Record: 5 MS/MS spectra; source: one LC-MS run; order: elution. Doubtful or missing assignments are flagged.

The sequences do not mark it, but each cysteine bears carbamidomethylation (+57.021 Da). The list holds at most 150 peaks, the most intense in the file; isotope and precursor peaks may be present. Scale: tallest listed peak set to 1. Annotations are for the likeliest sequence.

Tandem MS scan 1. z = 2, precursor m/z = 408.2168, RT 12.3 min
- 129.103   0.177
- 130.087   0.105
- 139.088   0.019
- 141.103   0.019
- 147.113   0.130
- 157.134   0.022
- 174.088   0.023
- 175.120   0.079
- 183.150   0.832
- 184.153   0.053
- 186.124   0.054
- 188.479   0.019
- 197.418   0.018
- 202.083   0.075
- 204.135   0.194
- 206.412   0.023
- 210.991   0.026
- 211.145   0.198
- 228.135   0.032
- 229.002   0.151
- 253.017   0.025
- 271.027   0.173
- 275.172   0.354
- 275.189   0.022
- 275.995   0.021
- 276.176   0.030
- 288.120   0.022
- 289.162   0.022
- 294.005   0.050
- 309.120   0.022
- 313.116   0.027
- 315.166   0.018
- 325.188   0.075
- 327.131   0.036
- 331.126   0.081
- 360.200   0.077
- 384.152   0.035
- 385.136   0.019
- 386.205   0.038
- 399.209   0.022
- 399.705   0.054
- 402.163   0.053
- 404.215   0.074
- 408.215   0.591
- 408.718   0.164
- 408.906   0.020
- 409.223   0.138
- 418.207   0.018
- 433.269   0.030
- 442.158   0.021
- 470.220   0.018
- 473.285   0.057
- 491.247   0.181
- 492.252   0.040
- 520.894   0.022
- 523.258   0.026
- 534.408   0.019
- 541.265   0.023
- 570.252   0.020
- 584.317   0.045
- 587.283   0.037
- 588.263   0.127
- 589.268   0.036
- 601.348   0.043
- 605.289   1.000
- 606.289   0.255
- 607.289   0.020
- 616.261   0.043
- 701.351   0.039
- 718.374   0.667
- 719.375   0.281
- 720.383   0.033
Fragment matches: y1 at 147.113, y2 at 204.135, y3 at 275.172, y4 at 404.215, y5 at 491.247, y6 at 605.289, y7 at 718.374, b2 at 211.145, b3 at 325.188, b5 at 541.265, y1-H2O at 129.103, y1-NH3 at 130.087, y2-H2O at 186.124, y4-H2O at 386.205, y6-H2O at 587.283, y6-NH3 at 588.263, y7-NH3 at 701.351, b5-H2O at 523.258, a2 at 183.150, precursor-H2O++ at 399.209, precursor-NH3++ at 399.705, precursor++ at 408.215, internal NS-CO at 174.088, internal NS at 202.083, internal LN at 228.135, internal SEA at 288.120, internal NSE-H2O at 313.116, internal LNS at 315.166, internal NSE at 331.126, internal NSEA at 402.163, a2 13C at 184.153, y3 13C at 276.176, precursor++ 13C at 408.718, precursor++ 13C2 at 409.223, y5 13C at 492.252, y6-NH3 13C at 589.268, y6 13C at 606.289, y6 13C2 at 607.289, y7 13C at 719.375, y7 13C2 at 720.383
Candidate: PLNSEAGK (confidence 0.99)

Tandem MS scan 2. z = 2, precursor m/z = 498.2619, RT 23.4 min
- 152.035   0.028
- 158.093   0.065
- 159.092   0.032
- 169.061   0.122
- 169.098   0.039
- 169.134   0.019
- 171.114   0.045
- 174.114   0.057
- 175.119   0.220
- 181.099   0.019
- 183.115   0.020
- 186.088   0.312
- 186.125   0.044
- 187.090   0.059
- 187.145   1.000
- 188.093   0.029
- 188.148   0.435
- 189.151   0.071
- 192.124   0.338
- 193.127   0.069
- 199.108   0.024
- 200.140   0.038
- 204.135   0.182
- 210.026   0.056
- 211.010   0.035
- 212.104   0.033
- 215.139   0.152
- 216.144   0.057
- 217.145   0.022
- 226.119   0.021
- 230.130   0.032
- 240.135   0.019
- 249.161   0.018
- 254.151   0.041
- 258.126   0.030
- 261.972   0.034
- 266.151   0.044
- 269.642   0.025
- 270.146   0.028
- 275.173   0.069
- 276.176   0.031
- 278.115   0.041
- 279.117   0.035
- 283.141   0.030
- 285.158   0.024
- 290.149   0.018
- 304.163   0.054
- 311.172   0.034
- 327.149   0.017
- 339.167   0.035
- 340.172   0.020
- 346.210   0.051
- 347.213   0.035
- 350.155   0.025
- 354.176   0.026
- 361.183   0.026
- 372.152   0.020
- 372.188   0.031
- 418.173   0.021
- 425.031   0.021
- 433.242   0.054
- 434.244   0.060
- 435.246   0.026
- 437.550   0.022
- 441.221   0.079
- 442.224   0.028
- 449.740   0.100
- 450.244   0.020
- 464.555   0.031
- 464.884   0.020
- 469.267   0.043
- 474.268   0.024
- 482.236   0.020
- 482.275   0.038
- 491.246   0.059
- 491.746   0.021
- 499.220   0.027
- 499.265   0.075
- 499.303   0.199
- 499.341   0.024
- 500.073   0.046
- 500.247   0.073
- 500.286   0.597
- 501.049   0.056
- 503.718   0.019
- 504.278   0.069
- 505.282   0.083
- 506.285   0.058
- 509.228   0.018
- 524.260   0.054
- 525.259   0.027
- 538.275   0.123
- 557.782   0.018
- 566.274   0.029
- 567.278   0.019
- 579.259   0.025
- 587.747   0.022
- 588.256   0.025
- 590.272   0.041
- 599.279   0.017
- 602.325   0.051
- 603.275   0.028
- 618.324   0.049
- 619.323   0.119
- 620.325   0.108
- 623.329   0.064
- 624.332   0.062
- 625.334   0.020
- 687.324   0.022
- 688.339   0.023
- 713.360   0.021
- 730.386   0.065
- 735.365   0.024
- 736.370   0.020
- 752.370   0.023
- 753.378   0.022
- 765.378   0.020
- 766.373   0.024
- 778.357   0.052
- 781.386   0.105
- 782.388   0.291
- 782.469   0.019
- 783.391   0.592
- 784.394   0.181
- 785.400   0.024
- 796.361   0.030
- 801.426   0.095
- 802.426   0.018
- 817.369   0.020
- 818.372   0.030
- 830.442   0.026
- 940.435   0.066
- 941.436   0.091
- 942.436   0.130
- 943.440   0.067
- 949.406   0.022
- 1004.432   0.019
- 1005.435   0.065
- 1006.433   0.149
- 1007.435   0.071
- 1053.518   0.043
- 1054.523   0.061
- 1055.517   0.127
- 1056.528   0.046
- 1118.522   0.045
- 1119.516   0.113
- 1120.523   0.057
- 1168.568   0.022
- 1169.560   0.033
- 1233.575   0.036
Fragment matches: y2 at 204.135, y3 at 275.173, y4 at 346.210, y5 at 433.242, y6 at 504.278, y7 at 618.324, y8 at 781.386, b2 at 215.139, y2-H2O at 186.125, a2 at 187.145, b2 13C at 216.144, b2 13C2 at 217.145, y3 13C at 276.176
Candidate: TIYNASAAGK (confidence 0.95)

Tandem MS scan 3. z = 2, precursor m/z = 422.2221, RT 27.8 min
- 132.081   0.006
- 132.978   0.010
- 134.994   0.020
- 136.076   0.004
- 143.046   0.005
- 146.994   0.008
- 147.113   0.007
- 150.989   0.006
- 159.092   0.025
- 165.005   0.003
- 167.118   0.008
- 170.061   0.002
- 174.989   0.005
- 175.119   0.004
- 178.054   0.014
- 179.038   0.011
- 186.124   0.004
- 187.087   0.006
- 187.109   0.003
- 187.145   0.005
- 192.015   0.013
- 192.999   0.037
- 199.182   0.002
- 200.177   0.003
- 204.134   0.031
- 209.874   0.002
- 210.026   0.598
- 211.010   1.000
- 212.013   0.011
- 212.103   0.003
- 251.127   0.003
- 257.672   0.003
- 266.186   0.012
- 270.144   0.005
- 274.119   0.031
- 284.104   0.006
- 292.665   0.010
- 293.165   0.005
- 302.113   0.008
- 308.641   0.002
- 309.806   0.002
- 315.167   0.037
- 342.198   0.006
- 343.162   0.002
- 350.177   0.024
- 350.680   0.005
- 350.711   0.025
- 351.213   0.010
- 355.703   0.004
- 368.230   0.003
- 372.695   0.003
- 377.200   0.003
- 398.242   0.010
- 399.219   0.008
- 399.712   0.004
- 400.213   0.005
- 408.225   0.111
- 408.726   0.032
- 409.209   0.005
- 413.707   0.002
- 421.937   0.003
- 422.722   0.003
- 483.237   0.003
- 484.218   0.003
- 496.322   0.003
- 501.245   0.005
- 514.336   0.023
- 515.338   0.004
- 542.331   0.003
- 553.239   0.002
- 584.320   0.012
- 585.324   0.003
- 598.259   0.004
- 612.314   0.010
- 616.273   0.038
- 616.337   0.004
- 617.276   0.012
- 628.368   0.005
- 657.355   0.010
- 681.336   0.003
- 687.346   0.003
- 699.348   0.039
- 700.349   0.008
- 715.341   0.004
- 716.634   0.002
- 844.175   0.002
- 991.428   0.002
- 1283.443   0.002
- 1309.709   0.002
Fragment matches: no assignments
Candidate: unassigned

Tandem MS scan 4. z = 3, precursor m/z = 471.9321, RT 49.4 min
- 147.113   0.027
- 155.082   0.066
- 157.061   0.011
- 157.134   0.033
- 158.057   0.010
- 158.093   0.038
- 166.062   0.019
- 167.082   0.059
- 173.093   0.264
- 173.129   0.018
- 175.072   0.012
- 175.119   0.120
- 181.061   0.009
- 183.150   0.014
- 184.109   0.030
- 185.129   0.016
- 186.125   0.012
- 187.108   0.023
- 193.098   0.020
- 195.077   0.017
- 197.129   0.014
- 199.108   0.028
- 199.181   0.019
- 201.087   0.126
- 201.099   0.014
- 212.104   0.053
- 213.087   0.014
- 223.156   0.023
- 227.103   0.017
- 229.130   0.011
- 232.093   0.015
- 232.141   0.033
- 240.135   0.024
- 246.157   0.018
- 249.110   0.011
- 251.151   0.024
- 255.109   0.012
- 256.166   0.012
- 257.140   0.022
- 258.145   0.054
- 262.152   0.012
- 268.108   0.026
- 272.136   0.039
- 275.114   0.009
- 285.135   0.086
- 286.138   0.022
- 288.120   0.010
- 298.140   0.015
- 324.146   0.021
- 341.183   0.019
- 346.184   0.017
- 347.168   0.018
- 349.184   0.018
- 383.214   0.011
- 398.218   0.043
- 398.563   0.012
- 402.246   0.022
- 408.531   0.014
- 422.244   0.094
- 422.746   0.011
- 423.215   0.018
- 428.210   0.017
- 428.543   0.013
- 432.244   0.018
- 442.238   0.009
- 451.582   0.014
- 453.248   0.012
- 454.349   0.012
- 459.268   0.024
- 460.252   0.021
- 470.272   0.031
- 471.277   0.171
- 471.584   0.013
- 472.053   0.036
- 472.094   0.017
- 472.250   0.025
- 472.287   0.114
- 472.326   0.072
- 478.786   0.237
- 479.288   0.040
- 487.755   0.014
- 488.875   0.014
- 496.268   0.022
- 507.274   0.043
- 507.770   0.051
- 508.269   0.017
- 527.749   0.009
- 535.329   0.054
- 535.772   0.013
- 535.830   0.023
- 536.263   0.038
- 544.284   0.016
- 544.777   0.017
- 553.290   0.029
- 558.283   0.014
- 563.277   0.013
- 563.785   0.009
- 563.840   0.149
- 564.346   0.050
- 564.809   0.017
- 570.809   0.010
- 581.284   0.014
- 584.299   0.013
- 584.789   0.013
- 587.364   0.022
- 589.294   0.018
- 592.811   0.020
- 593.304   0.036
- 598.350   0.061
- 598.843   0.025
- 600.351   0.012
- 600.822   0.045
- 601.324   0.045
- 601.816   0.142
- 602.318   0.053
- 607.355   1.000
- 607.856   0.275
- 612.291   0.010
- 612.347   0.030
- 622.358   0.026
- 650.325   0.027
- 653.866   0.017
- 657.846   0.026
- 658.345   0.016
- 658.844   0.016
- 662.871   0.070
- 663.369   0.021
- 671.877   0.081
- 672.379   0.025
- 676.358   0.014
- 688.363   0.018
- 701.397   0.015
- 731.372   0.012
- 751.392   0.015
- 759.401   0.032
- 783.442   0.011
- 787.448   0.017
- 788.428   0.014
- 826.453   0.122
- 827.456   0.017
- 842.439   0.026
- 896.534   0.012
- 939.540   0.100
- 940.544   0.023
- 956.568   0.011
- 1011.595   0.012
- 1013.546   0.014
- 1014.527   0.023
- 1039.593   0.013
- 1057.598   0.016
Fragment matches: no assignments
Candidate: unknown

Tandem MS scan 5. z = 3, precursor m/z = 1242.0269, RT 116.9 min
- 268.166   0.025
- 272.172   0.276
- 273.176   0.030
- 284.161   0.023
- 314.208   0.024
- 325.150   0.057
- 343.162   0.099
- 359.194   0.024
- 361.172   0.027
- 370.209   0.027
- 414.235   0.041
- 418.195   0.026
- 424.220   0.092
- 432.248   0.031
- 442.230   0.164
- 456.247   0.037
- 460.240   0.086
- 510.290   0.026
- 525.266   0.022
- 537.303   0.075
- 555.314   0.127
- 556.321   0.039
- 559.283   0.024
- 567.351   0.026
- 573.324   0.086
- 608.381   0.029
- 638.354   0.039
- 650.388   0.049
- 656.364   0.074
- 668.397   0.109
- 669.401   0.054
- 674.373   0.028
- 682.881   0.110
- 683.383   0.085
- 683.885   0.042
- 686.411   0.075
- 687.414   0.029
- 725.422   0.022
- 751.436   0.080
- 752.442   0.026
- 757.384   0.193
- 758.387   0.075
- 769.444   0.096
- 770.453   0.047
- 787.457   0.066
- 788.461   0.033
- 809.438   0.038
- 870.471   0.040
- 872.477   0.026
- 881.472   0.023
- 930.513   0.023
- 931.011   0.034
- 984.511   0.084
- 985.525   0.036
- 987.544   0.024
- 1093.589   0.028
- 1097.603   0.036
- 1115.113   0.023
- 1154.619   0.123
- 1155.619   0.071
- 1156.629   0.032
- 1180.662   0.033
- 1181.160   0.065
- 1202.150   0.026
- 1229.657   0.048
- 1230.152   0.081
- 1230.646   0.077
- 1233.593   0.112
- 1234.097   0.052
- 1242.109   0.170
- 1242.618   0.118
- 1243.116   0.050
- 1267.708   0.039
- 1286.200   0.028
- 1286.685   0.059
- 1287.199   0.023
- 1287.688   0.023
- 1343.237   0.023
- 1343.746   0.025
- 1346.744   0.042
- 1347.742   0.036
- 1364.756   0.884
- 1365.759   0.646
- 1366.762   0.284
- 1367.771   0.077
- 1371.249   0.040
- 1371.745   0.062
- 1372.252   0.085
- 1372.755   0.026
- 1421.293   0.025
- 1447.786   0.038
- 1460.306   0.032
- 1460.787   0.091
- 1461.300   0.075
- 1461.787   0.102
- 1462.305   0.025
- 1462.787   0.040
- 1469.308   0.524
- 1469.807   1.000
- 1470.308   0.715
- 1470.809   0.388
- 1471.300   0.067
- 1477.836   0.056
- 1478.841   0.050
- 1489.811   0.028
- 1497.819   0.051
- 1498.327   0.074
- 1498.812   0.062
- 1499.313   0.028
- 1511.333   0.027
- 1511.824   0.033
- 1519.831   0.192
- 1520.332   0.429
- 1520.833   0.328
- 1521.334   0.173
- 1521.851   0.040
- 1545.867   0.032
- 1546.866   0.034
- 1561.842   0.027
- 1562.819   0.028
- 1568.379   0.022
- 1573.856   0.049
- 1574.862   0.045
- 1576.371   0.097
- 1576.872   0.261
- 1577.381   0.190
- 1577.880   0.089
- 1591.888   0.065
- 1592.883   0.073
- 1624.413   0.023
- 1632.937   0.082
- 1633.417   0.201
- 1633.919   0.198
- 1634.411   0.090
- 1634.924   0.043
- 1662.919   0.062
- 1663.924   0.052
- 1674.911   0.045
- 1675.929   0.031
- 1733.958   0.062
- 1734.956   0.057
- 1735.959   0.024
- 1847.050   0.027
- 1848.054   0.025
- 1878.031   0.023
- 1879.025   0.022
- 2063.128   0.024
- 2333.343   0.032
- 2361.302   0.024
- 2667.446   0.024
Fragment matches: no assignments
Candidate: none found

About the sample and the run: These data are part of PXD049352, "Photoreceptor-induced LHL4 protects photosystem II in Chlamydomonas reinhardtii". The sample derives from Chlamydomonas reinhardtii. The digesting enzyme was trypsin. Source instrument: Orbitrap Exploris 480.